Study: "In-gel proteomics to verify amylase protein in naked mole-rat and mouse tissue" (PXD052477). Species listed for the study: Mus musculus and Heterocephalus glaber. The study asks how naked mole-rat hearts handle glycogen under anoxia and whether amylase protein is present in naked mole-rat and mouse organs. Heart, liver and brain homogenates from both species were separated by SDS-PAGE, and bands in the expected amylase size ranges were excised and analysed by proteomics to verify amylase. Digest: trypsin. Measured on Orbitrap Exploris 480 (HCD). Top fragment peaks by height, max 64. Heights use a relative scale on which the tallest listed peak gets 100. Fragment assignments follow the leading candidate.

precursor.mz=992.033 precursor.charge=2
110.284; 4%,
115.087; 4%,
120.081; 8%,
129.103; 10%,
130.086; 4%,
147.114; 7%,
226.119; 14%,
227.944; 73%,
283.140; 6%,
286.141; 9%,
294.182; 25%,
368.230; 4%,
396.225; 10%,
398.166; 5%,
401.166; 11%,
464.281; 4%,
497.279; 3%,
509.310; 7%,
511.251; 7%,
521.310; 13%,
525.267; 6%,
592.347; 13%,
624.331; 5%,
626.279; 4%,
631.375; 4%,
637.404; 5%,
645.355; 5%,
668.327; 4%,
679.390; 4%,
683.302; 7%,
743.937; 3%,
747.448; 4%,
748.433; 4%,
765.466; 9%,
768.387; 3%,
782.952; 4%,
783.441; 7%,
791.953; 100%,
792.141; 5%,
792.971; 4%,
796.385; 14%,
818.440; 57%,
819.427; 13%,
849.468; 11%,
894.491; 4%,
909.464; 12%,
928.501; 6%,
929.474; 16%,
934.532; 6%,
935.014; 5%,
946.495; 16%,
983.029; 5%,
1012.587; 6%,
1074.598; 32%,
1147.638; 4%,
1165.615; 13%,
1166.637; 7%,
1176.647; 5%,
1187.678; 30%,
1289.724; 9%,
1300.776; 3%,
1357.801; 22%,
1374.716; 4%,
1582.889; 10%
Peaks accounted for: Imm-F = 120.08, y_1-H2O = 129.10, y_1-NH3 = 130.09, y_1 = 147.11, int PQ = 226.12, int PQG = 283.14, b_3 = 286.14, y_2 = 294.18, int PQGL = 396.23, int DPQG = 398.17, b_4 = 401.17, y_4 = 464.28, int PQGLL = 509.31, y_5 = 521.31, int PEAGGI = 525.27, y_6 = 592.35, b_6 = 626.28, int PQGLLK = 637.40, y_13^2 = 679.39, b_7 = 683.30, a_8 = 768.39, y_15-H2O^2 = 782.95, y_15-NH3^2 = 783.44, y_15^2 = 791.95, b_8 = 796.39, y_8 = 818.44, y_16^2 = 849.47, b_9 = 909.46, y_9-H2O = 928.50, y_9-NH3 = 929.47, y_18^2 = 934.53, y_9 = 946.50, precursor-H2O^2 = 983.03, y_10 = 1074.60, b_11 = 1165.62, y_11 = 1187.68, y_12 = 1300.78, y_13 = 1357.80, y_15 = 1582.89
Ranking:
1. DGIDPQGLLKQPEAGGIFK, 99%
Modifications: none
Chemical formula: C89H143N23O28
Bonds covered: 14 of 18
Organism: Heterocephalus glaber
Measured neutral mass: 1982.051 Da